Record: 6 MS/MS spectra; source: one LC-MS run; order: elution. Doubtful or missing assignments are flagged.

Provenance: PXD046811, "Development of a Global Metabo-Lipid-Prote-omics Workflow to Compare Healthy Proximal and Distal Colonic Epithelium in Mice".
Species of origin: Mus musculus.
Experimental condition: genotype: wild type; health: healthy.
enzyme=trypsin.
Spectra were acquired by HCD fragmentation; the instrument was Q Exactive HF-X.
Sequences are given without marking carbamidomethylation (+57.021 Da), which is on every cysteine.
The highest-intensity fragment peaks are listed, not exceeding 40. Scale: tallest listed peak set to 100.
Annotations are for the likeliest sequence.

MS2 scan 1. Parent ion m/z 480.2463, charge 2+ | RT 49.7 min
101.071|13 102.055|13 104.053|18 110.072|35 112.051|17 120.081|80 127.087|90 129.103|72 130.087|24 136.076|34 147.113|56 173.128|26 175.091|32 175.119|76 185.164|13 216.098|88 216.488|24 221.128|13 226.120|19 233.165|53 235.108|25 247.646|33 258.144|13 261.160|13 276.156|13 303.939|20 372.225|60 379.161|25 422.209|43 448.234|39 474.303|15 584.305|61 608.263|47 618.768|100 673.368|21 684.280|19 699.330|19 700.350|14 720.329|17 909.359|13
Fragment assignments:
147.11 → y_1 +K
372.23 → y_3 +PQ
584.31 → y_5 +PD
699.33 → y_6 +D
261.16 → b_2 +LF
129.10 → y_1-18
130.09 → y_1-17
258.14 → y_2-17
233.17 → a_2
101.07 → Q immonium
120.08 → F immonium
Candidate peptides:
  LFDPDPQK, probability 75%

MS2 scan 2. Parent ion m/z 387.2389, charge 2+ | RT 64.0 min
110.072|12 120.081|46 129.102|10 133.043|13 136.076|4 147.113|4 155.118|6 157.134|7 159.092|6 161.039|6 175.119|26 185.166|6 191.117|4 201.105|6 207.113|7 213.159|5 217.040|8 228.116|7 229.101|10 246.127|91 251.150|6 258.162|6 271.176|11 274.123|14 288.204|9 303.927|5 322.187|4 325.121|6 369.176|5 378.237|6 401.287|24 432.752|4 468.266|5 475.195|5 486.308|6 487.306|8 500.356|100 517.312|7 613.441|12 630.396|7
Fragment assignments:
175.12 → y_1 +R
288.20 → y_2 +L
401.29 → y_3 +L
500.36 → y_4 +V
274.12 → b_3 +MAA
271.18 → y_2-17
468.27 → b_5-18
246.13 → a_3
378.24 → p-18(2+)
185.17 → internal-VL-28
213.16 → internal-VL
Candidate peptides:
  MAAVLLR, probability 50%

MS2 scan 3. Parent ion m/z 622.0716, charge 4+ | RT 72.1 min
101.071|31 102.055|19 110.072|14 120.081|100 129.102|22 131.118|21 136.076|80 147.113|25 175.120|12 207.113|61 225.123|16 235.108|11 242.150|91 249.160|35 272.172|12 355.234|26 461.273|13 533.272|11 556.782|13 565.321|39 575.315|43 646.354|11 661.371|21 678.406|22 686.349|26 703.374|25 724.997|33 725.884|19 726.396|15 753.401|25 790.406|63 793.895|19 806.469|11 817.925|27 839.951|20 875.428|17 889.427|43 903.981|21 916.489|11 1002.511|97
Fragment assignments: nothing assigned
Candidate peptides: not identified

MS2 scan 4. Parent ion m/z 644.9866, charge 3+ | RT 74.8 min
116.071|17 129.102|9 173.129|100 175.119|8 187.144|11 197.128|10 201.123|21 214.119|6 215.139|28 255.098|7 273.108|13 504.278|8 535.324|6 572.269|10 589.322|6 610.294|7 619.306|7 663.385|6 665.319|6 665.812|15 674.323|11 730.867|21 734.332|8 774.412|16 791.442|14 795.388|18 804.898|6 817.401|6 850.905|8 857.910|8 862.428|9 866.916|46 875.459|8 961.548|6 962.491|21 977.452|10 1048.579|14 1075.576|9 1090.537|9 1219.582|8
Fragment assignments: nothing assigned
Candidate peptides: not identified

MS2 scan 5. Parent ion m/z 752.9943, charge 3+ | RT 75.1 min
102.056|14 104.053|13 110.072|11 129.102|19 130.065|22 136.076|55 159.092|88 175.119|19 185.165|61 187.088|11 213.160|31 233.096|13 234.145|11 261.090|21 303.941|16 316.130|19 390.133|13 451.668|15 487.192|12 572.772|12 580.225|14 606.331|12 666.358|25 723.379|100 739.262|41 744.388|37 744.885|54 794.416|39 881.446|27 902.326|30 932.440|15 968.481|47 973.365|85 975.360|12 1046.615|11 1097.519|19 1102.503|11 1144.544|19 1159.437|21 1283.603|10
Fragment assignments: nothing assigned
Candidate peptides: not identified

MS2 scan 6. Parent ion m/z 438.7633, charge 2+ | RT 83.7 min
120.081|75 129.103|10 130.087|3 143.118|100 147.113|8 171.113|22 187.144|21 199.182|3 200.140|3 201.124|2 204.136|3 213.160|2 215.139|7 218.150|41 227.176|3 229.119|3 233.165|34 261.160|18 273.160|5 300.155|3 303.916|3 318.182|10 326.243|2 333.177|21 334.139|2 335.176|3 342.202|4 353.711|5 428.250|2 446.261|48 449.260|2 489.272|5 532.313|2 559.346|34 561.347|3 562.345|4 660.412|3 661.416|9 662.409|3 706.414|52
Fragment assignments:
147.11 → y_1 +K
218.15 → y_2 +A
333.18 → y_3 +D
446.26 → y_4 +I
559.35 → y_5 +I
706.41 → y_6 +F
353.71 → y_6(2+)
171.11 → b_2 +GL
318.18 → b_3 +F
129.10 → y_1-18
130.09 → y_1-17
200.14 → y_2-18
201.12 → y_2-17
428.25 → y_4-18
143.12 → a_2
199.18 → internal-II-28
227.18 → internal-II
229.12 → internal-ID
233.17 → internal-LF-28
261.16 → internal-LF
300.16 → internal-IDA
342.20 → internal-IID
489.27 → internal-FIID
120.08 → F immonium
Candidate peptides:
  GLFIIDAK, probability 95%
Theoretical neutral mass: 875.5117 Da
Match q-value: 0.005
Protein match: Peroxiredoxin-2 (Prdx2, Q61171)